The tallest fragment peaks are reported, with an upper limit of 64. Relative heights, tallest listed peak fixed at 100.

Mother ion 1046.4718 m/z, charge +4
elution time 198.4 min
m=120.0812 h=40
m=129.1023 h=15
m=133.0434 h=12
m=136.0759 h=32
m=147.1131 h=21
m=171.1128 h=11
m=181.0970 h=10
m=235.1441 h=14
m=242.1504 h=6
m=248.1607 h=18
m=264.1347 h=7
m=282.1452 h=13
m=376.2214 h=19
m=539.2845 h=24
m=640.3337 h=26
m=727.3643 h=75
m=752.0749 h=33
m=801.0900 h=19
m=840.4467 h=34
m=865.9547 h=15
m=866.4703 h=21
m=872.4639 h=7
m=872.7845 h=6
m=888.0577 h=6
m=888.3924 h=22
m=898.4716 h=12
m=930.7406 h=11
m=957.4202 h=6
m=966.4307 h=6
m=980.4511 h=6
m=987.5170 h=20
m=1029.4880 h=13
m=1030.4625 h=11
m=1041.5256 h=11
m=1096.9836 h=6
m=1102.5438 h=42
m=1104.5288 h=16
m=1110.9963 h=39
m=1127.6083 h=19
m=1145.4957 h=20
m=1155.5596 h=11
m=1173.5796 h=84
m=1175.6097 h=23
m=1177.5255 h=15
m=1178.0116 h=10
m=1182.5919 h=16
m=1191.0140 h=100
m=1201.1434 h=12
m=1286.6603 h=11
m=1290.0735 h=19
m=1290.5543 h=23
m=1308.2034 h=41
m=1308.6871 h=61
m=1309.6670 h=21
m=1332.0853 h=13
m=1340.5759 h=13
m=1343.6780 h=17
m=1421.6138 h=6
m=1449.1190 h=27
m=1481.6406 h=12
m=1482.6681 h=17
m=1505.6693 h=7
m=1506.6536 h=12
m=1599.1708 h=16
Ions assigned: b19^2 = 1191.01, y10 = 1173.58, y6 = 727.36, y9 = 1102.54, Imm-F = 120.08, b18^2 = 1111.00, y7 = 840.45, Imm-Y = 136.08, b24^2 = 1449.12, y5 = 640.33, y4 = 539.28, y1 = 147.11, y8 = 987.52, b21^2 = 1290.07, y3 = 376.22, y2 = 248.16, y12 = 1343.68, y1-H2O = 129.10, a2 = 235.14, b22^2 = 1340.58, b22-NH3^2 = 1332.09, Imm-C(cam) = 133.04, b12 = 1481.64, internal VA = 171.11, y11 = 1286.66, y10-H2O = 1155.56, b25^2 = 1505.67, internal GIA = 242.15
Match: YVATRDNC(+57.02)C(+57.02)ILDERFGSYC(+57.02)PTTC(+57.02)GIADFLSTYQTK, probability 0.99
Mods: carbamidomethylation on C8, carbamidomethylation on C9, carbamidomethylation on C19 and carbamidomethylation on C23 | Chemical formula: C179H272N48O60S4 | Theoretical neutral mass: 4181.8591 Da | Precursor mass error: -0.2 ppm | Bond coverage: 17 of 34 | Protein: Fibrinogen gamma chain (FGG, P02679) | Precursor neutral mass: 4181.858 Da

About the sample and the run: The sample was prepared from Homo sapiens. The sample: method: Q Exactive, LC-MS/MS. Fragmentation technique: HCD.